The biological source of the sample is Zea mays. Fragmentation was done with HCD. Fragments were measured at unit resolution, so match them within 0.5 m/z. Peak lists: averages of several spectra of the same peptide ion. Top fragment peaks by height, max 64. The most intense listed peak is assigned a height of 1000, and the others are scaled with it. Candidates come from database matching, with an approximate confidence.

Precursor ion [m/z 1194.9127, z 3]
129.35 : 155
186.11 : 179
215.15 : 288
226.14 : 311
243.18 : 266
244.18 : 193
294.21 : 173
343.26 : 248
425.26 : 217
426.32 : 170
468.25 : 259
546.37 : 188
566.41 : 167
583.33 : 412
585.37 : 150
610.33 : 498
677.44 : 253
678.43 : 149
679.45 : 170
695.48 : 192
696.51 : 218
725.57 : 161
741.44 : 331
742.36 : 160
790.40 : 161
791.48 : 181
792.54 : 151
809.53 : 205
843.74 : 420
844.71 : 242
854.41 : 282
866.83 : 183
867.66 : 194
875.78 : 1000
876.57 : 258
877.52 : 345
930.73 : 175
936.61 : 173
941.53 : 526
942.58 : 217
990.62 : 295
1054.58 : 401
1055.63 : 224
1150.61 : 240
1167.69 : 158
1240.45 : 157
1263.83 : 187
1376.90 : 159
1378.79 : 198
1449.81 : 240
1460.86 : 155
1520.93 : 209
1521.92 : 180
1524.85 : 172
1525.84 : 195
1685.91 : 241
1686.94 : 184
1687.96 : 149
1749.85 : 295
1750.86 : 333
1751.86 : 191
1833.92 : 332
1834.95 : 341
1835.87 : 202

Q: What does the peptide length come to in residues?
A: The peptide has 33 residues.

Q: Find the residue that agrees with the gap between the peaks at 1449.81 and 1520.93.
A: A difference of 71.12 is observed; it matches alanine (A), residue mass 71.04.

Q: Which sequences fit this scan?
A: EIVQDVTLHDLDAANAQPQGGQDILSLMGQMM(ox)K - 0.85; else EIVQDVTLHDLDAANAQPQGGQDILSLMGQM(ox)MK - 0.15

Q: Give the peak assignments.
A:
| m/z | ion |
|---|---|
| 215.15 | a2 |
| 243.18 | b2 |
| 294.21 | y2 |
| 425.26 | y3 |
| 585.37 | b5 |
| 610.33 | y5 |
| 725.57 | b13^2 |
| 741.44 | y6 |
| 742.36 | y6 isotope |
| 854.41 | y7 |
| 875.78 | y16^2 |
| 930.73 | y17-18^2 |
| 941.53 | y8 |
| 942.58 | y8 isotope |
| 1054.58 | y9 |
| 1055.63 | y9 isotope |
| 1150.61 | b10 |
| 1167.69 | y10 |
| 1263.83 | b11 |
| 1378.79 | b12 |
| 1449.81 | b13 |
| 1520.93 | b14 |
| 1521.92 | b14 isotope |
| 1524.85 | y14 |
| 1525.84 | y14 isotope |
| 1749.85 | y16 |
| 1750.86 | y16 isotope |
| 1833.92 | b17 |
| 1834.95 | b17 isotope |

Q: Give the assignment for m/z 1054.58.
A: m/z 1054.58: y9, the last 9 residues (LSLMGQMMK), charge 1+.

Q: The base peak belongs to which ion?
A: m/z 875.78 is y16^2: the last 16 residues (PQGGQDILSLMGQMMK), charge 2+.

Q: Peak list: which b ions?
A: b2, b5, b10, b11, b12, b13, b14 and b17.

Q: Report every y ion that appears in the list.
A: y2, y3, y5, y6, y7, y8, y9, y10, y14 and y16.